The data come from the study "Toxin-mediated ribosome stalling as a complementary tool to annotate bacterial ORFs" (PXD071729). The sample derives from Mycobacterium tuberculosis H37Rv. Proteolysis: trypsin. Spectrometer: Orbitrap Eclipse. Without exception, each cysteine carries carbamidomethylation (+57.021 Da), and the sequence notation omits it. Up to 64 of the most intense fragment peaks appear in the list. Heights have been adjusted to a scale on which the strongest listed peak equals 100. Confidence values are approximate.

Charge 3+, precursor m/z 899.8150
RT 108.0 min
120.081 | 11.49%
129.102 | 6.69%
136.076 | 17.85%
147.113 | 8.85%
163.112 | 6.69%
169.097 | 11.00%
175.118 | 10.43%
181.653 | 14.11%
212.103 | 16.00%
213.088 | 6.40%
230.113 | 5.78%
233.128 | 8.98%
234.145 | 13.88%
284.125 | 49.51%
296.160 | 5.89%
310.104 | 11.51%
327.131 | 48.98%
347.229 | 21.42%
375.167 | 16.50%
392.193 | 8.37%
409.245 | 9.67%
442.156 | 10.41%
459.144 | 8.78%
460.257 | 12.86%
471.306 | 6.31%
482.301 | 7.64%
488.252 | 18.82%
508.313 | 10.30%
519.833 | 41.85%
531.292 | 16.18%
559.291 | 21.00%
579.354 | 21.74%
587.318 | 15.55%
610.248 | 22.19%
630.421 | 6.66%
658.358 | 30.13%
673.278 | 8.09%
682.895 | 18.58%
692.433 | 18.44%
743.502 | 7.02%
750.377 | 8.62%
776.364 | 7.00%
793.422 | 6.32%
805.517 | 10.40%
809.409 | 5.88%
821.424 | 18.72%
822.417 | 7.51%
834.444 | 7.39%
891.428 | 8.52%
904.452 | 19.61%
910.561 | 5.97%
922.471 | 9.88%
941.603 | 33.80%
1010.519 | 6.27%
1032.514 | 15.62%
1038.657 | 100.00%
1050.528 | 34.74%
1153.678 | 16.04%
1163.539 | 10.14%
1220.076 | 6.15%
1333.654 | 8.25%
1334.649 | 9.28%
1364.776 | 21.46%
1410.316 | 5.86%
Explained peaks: 147.11 y1, 234.15 y2, 347.23 y3, 630.42 y6, 743.50 y7, 941.60 y9, 471.31 y9++, 1038.66 y10, 519.83 y10++, 1153.68 y11, 1364.78 y13, 682.90 y13++, 169.10 b2, 559.29 b6, 658.36 b7, 821.42 b8, 922.47 b9, 1050.53 b10, 1333.65 b13, 129.10 y1-H2O, 904.45 b9-H2O, 1032.51 b10-H2O, 531.29 a6, 793.42 a8, 212.10 int(PN), 213.09 int(DP), 230.11 int(TQ), 284.13 int(PAD), 296.16 int(PPT), 327.13 int(DPN), 375.17 int(PYGG), 409.25 int(PPTI), 442.16 int(DPND), 482.30 int(PTIVA), 488.25 int(PYGGI), 508.31 int(PPTIV), 579.35 int(PPTIVA), 587.32 int(PYGGIV), 610.25 int(PADPND), 136.08 imm. Y, 1334.65 b13 13C
Top candidate: APYGGIVYTQPADPNDPPTIVAILSK
How sure: 90%
Alternative assignments: -
Mass error: +6.3 ppm; Intensity explained: 79%; Cleavages seen: 15 of 25; Protein match: Lipoprotein LpqN (lpqN, O53780); Residues: 102-127; Organism: Mycobacterium tuberculosis; Observed mass: 2696.423 Da; Order not fixed by the main ion series: A1-P2, Y3-I6, P11-D13, P14-N15, P18-T19, V21-I23